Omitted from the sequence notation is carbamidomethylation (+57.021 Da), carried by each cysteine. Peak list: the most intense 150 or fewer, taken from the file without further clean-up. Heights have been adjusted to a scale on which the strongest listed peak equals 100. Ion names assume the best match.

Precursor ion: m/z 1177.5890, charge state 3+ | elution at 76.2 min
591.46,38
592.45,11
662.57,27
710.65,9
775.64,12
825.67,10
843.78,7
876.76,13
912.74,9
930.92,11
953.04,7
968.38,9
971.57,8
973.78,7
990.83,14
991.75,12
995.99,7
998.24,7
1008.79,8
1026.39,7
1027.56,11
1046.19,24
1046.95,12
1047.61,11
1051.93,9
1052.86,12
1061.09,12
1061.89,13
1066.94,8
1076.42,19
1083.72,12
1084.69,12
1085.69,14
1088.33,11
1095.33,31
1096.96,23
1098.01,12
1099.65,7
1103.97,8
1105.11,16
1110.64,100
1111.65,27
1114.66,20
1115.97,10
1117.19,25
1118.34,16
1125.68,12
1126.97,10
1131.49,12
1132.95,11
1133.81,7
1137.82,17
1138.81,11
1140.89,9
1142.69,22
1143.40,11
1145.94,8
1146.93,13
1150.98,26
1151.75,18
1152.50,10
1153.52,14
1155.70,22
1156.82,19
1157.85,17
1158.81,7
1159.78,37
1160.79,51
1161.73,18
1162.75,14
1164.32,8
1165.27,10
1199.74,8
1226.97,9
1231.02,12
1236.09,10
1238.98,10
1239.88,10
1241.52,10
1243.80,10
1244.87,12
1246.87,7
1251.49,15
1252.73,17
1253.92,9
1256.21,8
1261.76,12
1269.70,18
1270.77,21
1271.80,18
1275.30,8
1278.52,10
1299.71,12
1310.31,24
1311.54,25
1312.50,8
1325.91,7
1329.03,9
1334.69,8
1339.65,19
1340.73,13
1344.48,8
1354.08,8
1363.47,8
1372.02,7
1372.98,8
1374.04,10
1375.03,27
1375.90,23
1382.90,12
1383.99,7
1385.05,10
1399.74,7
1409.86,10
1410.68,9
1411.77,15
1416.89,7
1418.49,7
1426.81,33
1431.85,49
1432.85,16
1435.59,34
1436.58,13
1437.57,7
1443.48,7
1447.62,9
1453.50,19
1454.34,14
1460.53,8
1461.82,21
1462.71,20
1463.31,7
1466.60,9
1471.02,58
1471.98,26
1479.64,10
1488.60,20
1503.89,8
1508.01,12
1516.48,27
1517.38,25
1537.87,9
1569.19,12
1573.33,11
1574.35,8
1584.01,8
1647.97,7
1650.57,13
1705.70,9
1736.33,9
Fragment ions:
591.46: y5
592.45: y5 M+1
662.57: y6
775.64: y7
876.76: y8
968.38: b18^2
990.83: y9
1027.56: b10
1061.09: b19^2
1096.96: b20^2
1110.64: y30^3
1137.82: y10
1138.81: y10 M+1
1155.70: b11
1156.82: b11 M+1
1252.73: y11 or b12
1310.31: y23^2
1339.65: y12
1340.73: y12 M+1
1375.03: y24^2
1435.59: b26^2
1471.02: b27^2
1516.48: y27^2
1537.87: b14
1569.19: b29^2
1650.57: b30^2
Interpretation: SDPSLGLLEDQPERPVNSWASDFNTLAPVYGR
Certainty: fairly high
Formula: C156H236N42O52 | Theoretical neutral mass: 3529.7114 Da | Precursor mass error: +9.6 ppm | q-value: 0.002 | Observed mass: 3529.745 Da | Order taken from the database: S1-D2, P3-L5, G6-L8, P12-R14, P15-S18, S21-D22, P28-V29, G31-R32

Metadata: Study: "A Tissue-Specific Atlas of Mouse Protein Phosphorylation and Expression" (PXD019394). This sample is of Mus musculus origin. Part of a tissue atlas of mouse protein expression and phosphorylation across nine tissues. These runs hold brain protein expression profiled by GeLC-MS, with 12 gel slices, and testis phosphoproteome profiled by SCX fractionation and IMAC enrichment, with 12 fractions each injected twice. Protein digestion was performed with trypsin. Note that the data were acquired on LTQ Orbitrap with CID fragmentation. Low-resolution MS/MS; allow 0.5 m/z on fragment masses.